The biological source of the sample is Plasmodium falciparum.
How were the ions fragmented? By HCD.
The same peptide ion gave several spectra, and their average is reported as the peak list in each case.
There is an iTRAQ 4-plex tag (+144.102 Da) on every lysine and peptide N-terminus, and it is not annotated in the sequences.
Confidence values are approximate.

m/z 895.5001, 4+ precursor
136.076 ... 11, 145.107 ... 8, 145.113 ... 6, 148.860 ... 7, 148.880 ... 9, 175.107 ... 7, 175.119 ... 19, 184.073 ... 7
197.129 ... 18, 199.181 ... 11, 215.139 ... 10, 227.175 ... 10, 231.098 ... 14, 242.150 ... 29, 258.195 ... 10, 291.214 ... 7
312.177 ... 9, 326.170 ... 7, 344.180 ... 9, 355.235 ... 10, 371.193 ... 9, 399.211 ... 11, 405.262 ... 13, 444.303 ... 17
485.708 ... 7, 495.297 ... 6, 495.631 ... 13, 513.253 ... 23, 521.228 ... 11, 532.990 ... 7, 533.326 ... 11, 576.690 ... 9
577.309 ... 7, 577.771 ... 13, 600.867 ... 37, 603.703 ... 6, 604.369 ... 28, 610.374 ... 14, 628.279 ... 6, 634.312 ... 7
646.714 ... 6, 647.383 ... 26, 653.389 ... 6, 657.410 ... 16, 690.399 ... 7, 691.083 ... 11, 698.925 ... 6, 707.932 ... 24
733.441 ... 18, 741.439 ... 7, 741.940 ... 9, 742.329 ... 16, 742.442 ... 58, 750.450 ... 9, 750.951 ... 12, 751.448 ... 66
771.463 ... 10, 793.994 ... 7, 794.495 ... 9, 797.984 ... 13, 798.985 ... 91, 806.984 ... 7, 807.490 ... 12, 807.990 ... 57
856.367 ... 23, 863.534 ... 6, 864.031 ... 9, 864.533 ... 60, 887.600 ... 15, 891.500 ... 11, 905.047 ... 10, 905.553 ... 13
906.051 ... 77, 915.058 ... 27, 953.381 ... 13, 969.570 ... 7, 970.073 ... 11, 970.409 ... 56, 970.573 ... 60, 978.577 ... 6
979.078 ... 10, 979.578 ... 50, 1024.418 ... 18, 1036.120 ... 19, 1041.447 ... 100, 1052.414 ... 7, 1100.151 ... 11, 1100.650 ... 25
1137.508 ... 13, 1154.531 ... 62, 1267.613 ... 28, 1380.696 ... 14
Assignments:
m/z 175.119: y1+ +R
m/z 312.177: y2+ +H
m/z 399.211: y3+ +S
m/z 513.253: y4+ +N
m/z 628.279: y5+ +D
m/z 742.329: y6+ +N
m/z 856.367: y7+ +N
m/z 970.409: y8+ +N
m/z 485.708: y8++
m/z 1041.447: y9+ +A
m/z 521.228: y9++
m/z 1154.531: y10+ +I
m/z 577.771: y10++
m/z 1267.613: y11+ +L
m/z 634.312: y11++
m/z 1380.696: y12+ +L
m/z 258.195: b1+ +I
m/z 405.262: b2+ +F
m/z 887.600: b5+ +PLK
m/z 444.303: b5++
m/z 600.867: b8++ +PTD
m/z 657.410: b9++ +I
m/z 707.932: b10++ +T
m/z 751.448: b11++ +S
m/z 807.990: b12++ +L
m/z 864.533: b13++ +L
m/z 915.058: b14++ +T
m/z 979.578: b15++ +E
m/z 1036.120: b16++ +I
m/z 1100.151: b17++ +Q
m/z 953.381: y8-NH3+
m/z 1024.418: y9-NH3+
m/z 1137.508: y10-NH3+
m/z 698.925: b10-H2O++
m/z 742.442: b11-H2O++
m/z 798.985: b12-H2O++
m/z 906.051: b14-H2O++
m/z 970.573: b15-H2O++
m/z 197.129: internal IT-H2O
m/z 199.181: internal LL-CO
m/z 215.139: internal IT
m/z 227.175: internal LL
m/z 231.098: internal TE
m/z 242.150: internal IQ
m/z 326.170: internal LTE-H2O
m/z 344.180: internal LTE
m/z 355.235: internal IQL
m/z 371.193: internal EIQ
m/z 145.107: tag ion
m/z 1100.650: b17++ M+1
Putative peptide: IFPLKPTDITSLLTEIQLLIANNNDNSHR [almost certain, 99%]
Mods: only the fixed ones | Elemental formula: C154[13C]6H264N42[15N]2O48 | Theoretical neutral mass: 3577.9712 Da | Bond coverage: 24 of 28